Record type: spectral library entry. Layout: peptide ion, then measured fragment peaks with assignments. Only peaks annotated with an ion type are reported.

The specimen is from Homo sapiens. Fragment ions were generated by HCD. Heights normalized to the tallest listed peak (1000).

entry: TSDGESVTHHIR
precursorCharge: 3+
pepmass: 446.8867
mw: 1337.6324
moz: [110.072, 145.061, 161.093, 171.077, 173.057, 175.120, 187.072, 189.088, 203.067, 256.093, 274.105, 281.666, 286.105, 288.204, 302.100, 332.189, 389.131, 425.266, 518.273, 562.325, 575.785, 619.297, 663.371, 762.440, 849.472]
rel_int: [92, 91, 579, 101, 102, 395, 142, 269, 85, 84, 101, 90, 85, 285, 83, 145, 85, 640, 269, 604, 188, 96, 1000, 231, 392]
ann: ["imm(H)", "internal DG-CO", "a2", "b2-H2O", "internal DG", "y1", "internal GE", "b2", "internal SD", "internal GES-H2O", "internal GES", "y4++", "b3-H2O", "y2", "internal DGE", "y5++", "internal SDGE", "y3", "y9++", "y4", "y10++", "y11++", "y5", "y6", "y7"]
Est. probability: 0.99

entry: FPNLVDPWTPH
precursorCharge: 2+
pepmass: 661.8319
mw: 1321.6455
moz: [110.072, 120.081, 156.077, 200.140, 212.103, 217.134, 228.134, 235.120, 245.128, 253.130, 325.187, 354.178, 359.172, 444.264, 472.261, 539.282, 588.299, 637.309, 686.352, 752.329]
rel_int: [223, 688, 528, 142, 285, 187, 131, 558, 156, 1000, 258, 105, 124, 112, 106, 144, 102, 344, 139, 99]
ann: ["imm(H)", "imm(F)", "y1", "internal NL-CO", "internal PN", "a2", "internal NL", "y2-H2O", "b2", "y2", "internal PNL", "y3", "b3", "a4", "b4", "internal PNLVD", "y10++", "y5", "b6", "y6"]
Est. probability: 0.99